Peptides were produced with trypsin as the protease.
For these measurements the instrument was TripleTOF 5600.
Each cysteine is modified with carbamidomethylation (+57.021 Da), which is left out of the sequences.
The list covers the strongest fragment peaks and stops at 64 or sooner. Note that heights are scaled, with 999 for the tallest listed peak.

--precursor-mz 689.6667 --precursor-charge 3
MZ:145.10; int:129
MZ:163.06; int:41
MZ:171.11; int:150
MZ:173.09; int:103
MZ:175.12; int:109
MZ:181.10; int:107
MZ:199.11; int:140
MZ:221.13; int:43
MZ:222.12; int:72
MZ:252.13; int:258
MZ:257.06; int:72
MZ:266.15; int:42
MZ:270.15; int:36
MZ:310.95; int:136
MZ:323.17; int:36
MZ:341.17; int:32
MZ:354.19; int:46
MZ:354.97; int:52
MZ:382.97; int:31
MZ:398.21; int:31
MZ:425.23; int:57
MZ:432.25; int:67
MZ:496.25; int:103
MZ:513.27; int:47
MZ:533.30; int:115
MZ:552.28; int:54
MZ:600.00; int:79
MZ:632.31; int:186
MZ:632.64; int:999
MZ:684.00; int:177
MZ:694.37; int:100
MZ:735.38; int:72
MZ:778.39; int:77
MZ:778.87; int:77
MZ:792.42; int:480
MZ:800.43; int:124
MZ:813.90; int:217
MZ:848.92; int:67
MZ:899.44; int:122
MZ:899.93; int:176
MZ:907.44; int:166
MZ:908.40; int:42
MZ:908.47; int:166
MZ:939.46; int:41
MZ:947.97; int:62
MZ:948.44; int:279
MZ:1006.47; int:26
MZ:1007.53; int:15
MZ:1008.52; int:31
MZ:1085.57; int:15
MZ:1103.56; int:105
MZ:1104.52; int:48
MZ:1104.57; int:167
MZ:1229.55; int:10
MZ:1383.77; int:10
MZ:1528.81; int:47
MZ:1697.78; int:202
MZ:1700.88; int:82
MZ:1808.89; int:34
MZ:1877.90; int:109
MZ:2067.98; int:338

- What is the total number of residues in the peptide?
  Residues: 21.

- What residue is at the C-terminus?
  Arginine, i.e. R.

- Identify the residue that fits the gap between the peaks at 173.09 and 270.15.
  A difference of 97.06 is observed; it matches proline (P), residue mass 97.05.

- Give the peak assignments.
  175.12: y1 +R
432.25: y4 +GTV
533.30: y5 +T
792.42: y8 +GTT
907.44: y9 +D
1103.56: y11 +PV
552.28: y11(2+)
848.92: y17(2+)
899.44: y18(2+) +T
947.97: y19(2+) +P
632.31: y19(3+)
173.09: b2 +AT
270.15: b3 +P
513.27: b6 +TAA
1085.57: y11-H2O
1877.90: y19-NH3
939.46: y19-NH3(2+)
252.13: b3-H2O
145.10: a2
684.00: p-NH3(3+)
398.21: int. PTAAG

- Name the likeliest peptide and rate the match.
  ATPTAAGARS(ph)PVDGTTTGTVR
Reliability: good
Could also be: ATPT(ph)AAGARSPVDGTTTGTVR (speculative)
Too few site-determining ions to place the modification firmly.